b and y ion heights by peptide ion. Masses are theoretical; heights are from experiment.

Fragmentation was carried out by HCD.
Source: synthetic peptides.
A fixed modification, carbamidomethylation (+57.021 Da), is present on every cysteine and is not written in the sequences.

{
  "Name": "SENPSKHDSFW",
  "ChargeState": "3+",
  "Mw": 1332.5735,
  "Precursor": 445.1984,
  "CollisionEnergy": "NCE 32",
  "mzs": [205.097,217.082,331.125,352.166,439.198,448.199,491.715,502.235,691.283,819.378,1003.463],
  "intensities": [94,100,12,18,6,19,10,34,7,12,10],
  "ann": ["y(1)","b(2)","b(3)","y(2)","y(3)","b(8) 2+","b(9) 2+","y(8) 2+","y(5)","y(6)","y(8)"]
}

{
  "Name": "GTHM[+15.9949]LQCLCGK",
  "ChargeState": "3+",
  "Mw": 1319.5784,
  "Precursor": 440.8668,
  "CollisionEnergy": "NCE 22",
  "mzs": [147.113,159.076,204.134,239.128,278.631,319.143,342.660,364.165,383.173,422.676,443.171,477.249,556.255,581.762,632.286,637.280,684.313,765.338,844.344],
  "intensities": [5,1,10,2,9,8,21,34,4,14,8,40,16,5,1,100,12,5,4],
  "ann": ["y(1)","b(2)","y(2)","y(4) 2+","b(5) 2+","y(5) 2+","b(6) 2+","y(3)","y(6) 2+","b(7) 2+","b(4)","y(4)","b(5)","y(9) 2+","y(10) 2+","y(5)","b(6)","y(6)","b(7)"]
}

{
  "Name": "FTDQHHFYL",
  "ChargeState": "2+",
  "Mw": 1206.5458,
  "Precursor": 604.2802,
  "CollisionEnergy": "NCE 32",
  "mzs": [132.102,249.123,295.165,364.150,383.667,457.201,579.293,766.327,913.395,959.437],
  "intensities": [36,38,48,26,32,49,38,100,44,35],
  "ann": ["y(1)","b(2)","y(2)","b(3)","b(6) 2+","b(7) 2+","y(4)","b(6)","b(7)","y(7)"]
}

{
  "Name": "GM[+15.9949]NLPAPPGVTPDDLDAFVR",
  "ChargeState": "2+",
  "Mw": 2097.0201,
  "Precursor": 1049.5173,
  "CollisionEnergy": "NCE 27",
  "mzs": [175.119,205.064,274.187,319.107,421.256,432.191,492.293,529.244,600.281,607.320,697.334,701.354,720.404,749.880,785.399,794.387,833.925,835.431,851.408,890.467,947.489,950.458,950.476,1047.510,1051.524,1148.558,1148.577,1247.627,1304.648,1401.701,1498.754,1569.791,1666.844],
  "intensities": [3,12,1,42,2,38,10,4,21,1,3,2,6,100,1,1,16,4,1,3,1,5,5,9,2,9,9,1,5,7,33,3,24],
  "ann": ["y(1)","b(2)","y(2)","b(3)","y(3)","b(4)","y(4)","b(5)","b(6)","y(5)","b(7)","y(13) 2+","y(6)","y(14) 2+","y(15) 2+","b(8)","y(16) 2+","y(7)","b(9)","y(17) 2+","y(18) 2+","y(8)","b(10)","y(9)","b(11)","y(10)","b(12)","y(11)","y(12)","y(13)","y(14)","y(15)","y(16)"]
}

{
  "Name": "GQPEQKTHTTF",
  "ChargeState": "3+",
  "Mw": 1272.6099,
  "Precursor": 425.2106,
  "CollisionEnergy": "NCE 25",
  "mzs": [166.086,186.087,267.134,453.725,544.772,862.442,991.484],
  "intensities": [19,30,8,4,100,7,5],
  "ann": ["y(1)","b(2)","y(2)","b(8) 2+","y(9) 2+","y(7)","y(8)"]
}

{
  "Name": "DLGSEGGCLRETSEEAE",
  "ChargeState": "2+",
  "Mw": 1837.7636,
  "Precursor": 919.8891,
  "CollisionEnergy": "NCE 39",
  "mzs": [148.060,219.098,229.118,286.140,348.140,373.172,502.214,862.376,889.372,950.406,1045.473,1063.490,1174.516,1223.521,1275.563,1280.542,1337.564,1466.606],
  "intensities": [79,46,100,50,3,11,2,2,3,12,7,10,4,5,4,8,21,3],
  "ann": ["y(1)","y(2)","b(2)","b(3)","y(3)","b(4)","b(5)","y(16) 2+","b(9)","y(8)","b(10)","y(9)","b(11)","y(10)","b(12)","y(11)","y(12)","y(13)"]
}

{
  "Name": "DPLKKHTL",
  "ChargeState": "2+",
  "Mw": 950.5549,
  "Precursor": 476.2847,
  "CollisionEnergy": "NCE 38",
  "mzs": [132.102,213.087,233.150,313.703,326.171,360.214,370.208,410.737,418.771,454.266,498.303,582.361,626.398,719.420,739.482,820.468,836.535],
  "intensities": [16,56,61,5,19,5,75,14,100,7,35,8,71,1,39,1,3],
  "ann": ["y(1)","b(2)","y(2)","y(5) 2+","b(3)","b(6) 2+","y(3)","b(7) 2+","y(7) 2+","b(4)","y(4)","b(5)","y(5)","b(6)","y(6)","b(7)","y(7)"]
}

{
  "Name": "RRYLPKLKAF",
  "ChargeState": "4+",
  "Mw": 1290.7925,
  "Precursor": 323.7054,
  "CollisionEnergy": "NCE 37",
  "mzs": [157.108,166.086,183.113,238.640,295.182,309.868,313.210,327.204,343.708,352.229,352.566,365.218,407.756,464.298,476.273,478.302,589.357,606.397,686.410,703.450,814.505],
  "intensities": [89,35,4,100,60,3,26,10,16,49,2,25,63,3,8,4,3,1,8,6,3],
  "ann": ["b(2) 2+","y(1)","y(3) 2+","b(3) 2+","b(4) 2+","b(7) 3+","b(2)","y(8) 3+","b(5) 2+","y(6) 2+","b(8) 3+","y(3)","b(6) 2+","b(7) 2+","b(3)","y(4)","b(4)","y(5)","b(5)","y(6)","b(6)"]
}

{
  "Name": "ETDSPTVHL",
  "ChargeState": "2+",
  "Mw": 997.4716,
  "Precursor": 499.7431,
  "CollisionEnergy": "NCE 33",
  "mzs": [132.102,231.098,235.142,269.161,283.668,327.184,346.124,368.229,433.157,469.277,566.330,653.362,730.325,768.389,869.436],
  "intensities": [3,6,1,100,31,4,1,18,1,18,68,17,1,13,2],
  "ann": ["y(1)","b(2)","y(4) 2+","y(2)","y(5) 2+","y(6) 2+","b(3)","y(3)","b(4)","y(4)","y(5)","y(6)","b(7)","y(7)","y(8)"]
}

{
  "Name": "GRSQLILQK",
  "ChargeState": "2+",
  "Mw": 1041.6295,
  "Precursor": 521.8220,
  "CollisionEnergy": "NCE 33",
  "mzs": [147.113,214.130,271.656,275.171,301.162,328.198,384.740,388.255,429.220,501.340,542.305,614.424,655.389,768.473,829.514,896.531],
  "intensities": [27,2,7,14,2,10,3,17,8,4,56,2,100,89,3,37],
  "ann": ["y(1)","b(2)","b(5) 2+","y(2)","b(3)","b(6) 2+","b(7) 2+","y(3)","b(4)","y(4)","b(5)","y(5)","b(6)","b(7)","y(7)","b(8)"]
}

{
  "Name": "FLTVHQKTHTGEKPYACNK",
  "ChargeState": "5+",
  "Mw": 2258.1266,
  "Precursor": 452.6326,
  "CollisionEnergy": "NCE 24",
  "mzs": [147.113,261.156,261.160,299.671,362.207,376.673,389.854,421.186,435.540,469.222,492.223,505.242,511.921,533.753,546.801,554.607,584.277,600.293,633.316,652.806,655.287,666.999,667.000,752.340],
  "intensities": [10,38,38,3,3,38,10,7,4,12,21,5,8,21,5,20,30,100,25,7,13,13,13,12],
  "ann": ["y(1)","y(2)","b(2)","b(5) 2+","b(3)","y(6) 2+","y(10) 3+","y(3)","y(11) 3+","y(12) 3+","y(4)","y(8) 2+","y(13) 3+","y(9) 2+","b(9) 2+","y(14) 3+","y(10) 2+","y(15) 3+","y(16) 3+","y(11) 2+","y(5)","y(17) 3+","b(17) 3+","y(6)"]
}